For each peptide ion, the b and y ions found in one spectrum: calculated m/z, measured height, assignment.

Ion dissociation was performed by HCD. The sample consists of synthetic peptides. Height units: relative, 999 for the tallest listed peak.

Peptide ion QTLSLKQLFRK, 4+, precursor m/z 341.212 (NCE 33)
147.113 151 y1
225.645 33 y3++
231.147 13 y5+++
282.187 21 y4++
303.214 130 y2
340.550 81 y8+++
346.216 172 y5++
410.264 373 y6++
450.282 447 y3
466.806 87 y7++
510.322 228 y8++
563.366 532 y4
566.864 40 y9++
671.409 16 b6
691.425 999 y5
819.520 269 y6
932.604 16 y7

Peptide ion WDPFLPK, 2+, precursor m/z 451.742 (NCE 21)
147.113 8 y1
244.166 197 y2
301.189 178 y5++
302.114 389 b2
357.250 26 y3
358.703 5 y6++
504.318 28 y4
546.235 6 b4
601.371 999 y5
659.319 32 b5
716.398 190 y6

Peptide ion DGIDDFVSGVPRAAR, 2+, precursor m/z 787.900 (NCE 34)
173.056 19 b2
175.119 215 y1
246.156 26 y2
286.140 83 b3
317.193 67 y3
363.722 33 y7++
401.167 67 b4
407.238 61 y8++
456.772 52 y9++
473.294 5 y4
516.194 83 b5
530.307 913 y10++
570.347 109 y5
587.820 597 y11++
645.333 66 y12++
663.262 45 b6
669.415 12 y6
701.875 27 y13++
726.437 44 y7
730.386 999 y14++
762.330 18 b7
813.469 115 y8
849.362 4 b8
906.384 7 b9
912.537 51 y9
1005.452 5 b10
1059.606 17 y10
1174.633 13 y11
1258.606 11 b12
1289.660 18 y12
1329.643 4 b13
1400.680 26 b14

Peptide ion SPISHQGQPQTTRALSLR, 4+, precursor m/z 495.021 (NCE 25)
175.119 25 y1
185.092 127 b2
288.203 7 y2
298.176 26 b3
325.666 34 b6++
354.177 19 b7++
375.235 16 y3
381.560 309 y10+++
408.756 11 y7++
418.206 127 b8++
459.280 73 y8++
485.939 22 y13+++
522.267 29 b5
523.309 48 y9++
531.625 102 y14+++
560.636 310 y15+++
571.836 999 y10++
598.331 618 y16+++
601.655 18 b17+++
630.682 214 y17+++
635.865 38 y11++
664.376 118 y12++
707.347 28 b7
728.405 61 y13++
835.406 44 b8

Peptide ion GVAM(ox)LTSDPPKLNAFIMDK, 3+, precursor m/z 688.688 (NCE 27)
147.113 133 y1
157.097 97 b2
228.134 163 b3
262.140 65 y2
375.170 58 b4
393.180 55 y3
506.264 55 y4
588.826 59 y10++
637.352 999 y11++
738.382 167 y13++
788.906 386 y14++
838.413 65 y7
845.448 451 y15++
918.965 192 y16++
954.484 233 y17++
1004.018 64 y18++
1176.645 45 y10
1273.697 123 y11

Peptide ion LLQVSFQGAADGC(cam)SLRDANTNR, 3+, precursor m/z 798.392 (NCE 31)
175.119 76 y1
227.175 159 b2
355.234 378 b3
454.302 55 b4
575.290 124 y5
632.297 427 y11++
689.810 50 y12++
725.329 49 y13++
760.847 80 y14++
789.358 474 y15++
853.387 292 y16++
926.921 306 y17++
970.437 999 y18++
1019.972 391 y19++
1084.001 165 y20++

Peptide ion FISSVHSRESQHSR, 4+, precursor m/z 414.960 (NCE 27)
175.119 16 y1
200.109 5 y3++
261.160 39 b2
262.151 10 y2
307.654 7 y5++
375.183 175 y9+++
399.210 33 y3
408.206 120 y10+++
437.217 136 y11+++
450.226 27 y7++
466.227 999 y12+++
493.742 208 y8++
503.922 104 y13+++
527.268 7 y4
562.271 457 y9++
611.805 165 y10++
614.300 7 y5
655.321 134 y11++
698.837 196 y12++
743.343 8 y6

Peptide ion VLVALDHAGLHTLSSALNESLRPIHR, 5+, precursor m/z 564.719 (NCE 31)
175.119 203 y1
213.160 685 b2
312.228 41 b3
412.239 20 y10+++
439.770 130 y7++
504.291 108 y8++
522.315 40 y4
529.295 20 b16+++
561.312 232 y9++
565.316 619 y15+++
605.004 33 b18+++
611.003 61 y16+++
614.346 23 b12++
617.854 144 y10++
653.373 619 y11++
667.704 32 y18+++
691.383 151 y19+++
696.889 228 y12++
737.070 218 y20+++
740.405 999 y13++
775.412 285 y21+++
796.947 367 y14++
813.107 315 y22+++
836.786 369 y23+++
836.803 369 b24+++
847.471 313 y15++
907.002 25 b18++
916.000 52 y16++
1001.053 73 y18++

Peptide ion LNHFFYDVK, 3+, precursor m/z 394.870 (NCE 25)
147.113 400 y1
183.100 7 b3++
228.134 6 b2
246.181 999 y2
256.634 5 b4++
262.639 37 y4++
330.169 21 b5++
336.174 7 y5++
361.208 212 y3
365.193 183 b3
409.708 6 y6++
469.214 36 b7++
478.237 145 y7++
512.262 123 b4
524.271 332 y4
535.259 541 y8++
659.330 155 b5
671.340 154 y5
818.408 233 y6
822.393 22 b6
937.420 32 b7

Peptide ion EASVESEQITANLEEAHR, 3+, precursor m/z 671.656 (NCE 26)
175.119 34 y1
201.087 107 b2
288.119 55 b3
312.178 45 y2
377.696 12 y6++
383.215 66 y3
387.187 12 b4
434.717 19 y7++
470.236 17 y8++
512.258 75 y4
520.760 102 y9++
577.302 72 y10++
705.852 112 y12++
749.368 783 y13++
754.384 69 y6
813.890 999 y14++
863.424 171 y15++
868.427 117 y7
906.940 397 y16++
939.464 116 y8
942.458 18 y17++
1040.512 253 y9
1153.596 71 y10

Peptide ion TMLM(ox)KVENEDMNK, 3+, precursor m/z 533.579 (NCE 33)
147.113 405 y1
233.095 583 b2
261.156 350 y2
346.180 88 b3
392.196 326 y3
425.214 50 b7++
553.761 491 y9++
627.279 375 y10++
636.266 182 y5
683.821 999 y11++
720.378 65 b6
749.341 162 y12++
750.309 438 y6
849.421 57 b7
879.351 606 y7
978.420 625 y8
1106.515 463 y9

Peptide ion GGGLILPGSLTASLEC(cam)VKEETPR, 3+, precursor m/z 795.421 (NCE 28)
172.072 13 b3
175.119 4 y1
272.172 14 y2
285.156 239 b4
373.219 22 y3
398.240 311 b5
502.262 16 y4
511.324 142 b6
608.377 6 b7
631.305 21 y5
674.332 9 y11++
709.851 10 y12++
752.430 6 b9
759.400 15 y6
760.375 25 y13++
816.917 17 y14++
858.468 6 y7
860.433 19 y15++
888.943 53 y16++
937.470 999 y17++
994.012 288 y18++
1018.499 17 y8
1050.554 74 y19++
1147.541 16 y9
1260.625 9 y10
1347.657 21 y11
1418.694 13 y12
1519.742 11 y13